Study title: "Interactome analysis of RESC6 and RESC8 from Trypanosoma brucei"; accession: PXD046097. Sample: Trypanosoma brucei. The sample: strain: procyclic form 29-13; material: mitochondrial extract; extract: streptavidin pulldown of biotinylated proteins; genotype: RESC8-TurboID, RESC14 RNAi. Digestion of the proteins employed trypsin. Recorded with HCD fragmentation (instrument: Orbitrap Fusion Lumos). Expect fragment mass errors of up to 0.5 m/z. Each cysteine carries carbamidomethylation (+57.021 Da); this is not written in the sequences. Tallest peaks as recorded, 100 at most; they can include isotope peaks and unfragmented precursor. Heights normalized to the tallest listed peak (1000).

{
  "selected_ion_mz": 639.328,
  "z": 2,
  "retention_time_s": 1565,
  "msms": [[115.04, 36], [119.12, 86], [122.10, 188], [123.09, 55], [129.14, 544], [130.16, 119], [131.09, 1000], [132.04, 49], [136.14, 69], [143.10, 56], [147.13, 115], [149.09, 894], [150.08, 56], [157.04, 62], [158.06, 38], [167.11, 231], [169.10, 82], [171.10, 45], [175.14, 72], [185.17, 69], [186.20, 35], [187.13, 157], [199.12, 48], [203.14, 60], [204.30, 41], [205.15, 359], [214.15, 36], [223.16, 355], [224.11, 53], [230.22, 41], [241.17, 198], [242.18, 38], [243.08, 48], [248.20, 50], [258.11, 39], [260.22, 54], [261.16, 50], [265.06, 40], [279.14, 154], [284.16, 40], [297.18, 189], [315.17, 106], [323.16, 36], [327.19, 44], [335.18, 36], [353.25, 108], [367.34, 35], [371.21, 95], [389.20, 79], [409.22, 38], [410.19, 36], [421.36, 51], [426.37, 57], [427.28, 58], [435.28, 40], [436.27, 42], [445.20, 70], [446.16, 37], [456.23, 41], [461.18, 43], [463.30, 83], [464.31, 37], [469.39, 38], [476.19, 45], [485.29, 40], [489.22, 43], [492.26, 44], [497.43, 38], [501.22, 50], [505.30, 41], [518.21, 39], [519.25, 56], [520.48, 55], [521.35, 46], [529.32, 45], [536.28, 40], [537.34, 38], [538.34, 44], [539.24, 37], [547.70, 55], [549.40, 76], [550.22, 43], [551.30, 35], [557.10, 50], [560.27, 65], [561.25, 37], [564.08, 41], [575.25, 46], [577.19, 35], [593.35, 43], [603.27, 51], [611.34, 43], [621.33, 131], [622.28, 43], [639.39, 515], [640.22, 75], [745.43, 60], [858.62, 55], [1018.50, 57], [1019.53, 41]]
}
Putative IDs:
1. QM[Oxidation]LSGTPASTLR - 40%
2. QMLSGTP[Oxidation]ASTLR - 10%
3. QLM[Oxidation]SGTPASTLR - 5%
Explained peaks (best match):
371.21 b(3)-H2O+ or y(3)-H2O+
175.14 y(1)+
745.43 y(7)+
248.20 a(2)+
529.32 y(5)-H2O+
505.30 a(5)+
258.11 b(2)-H2O+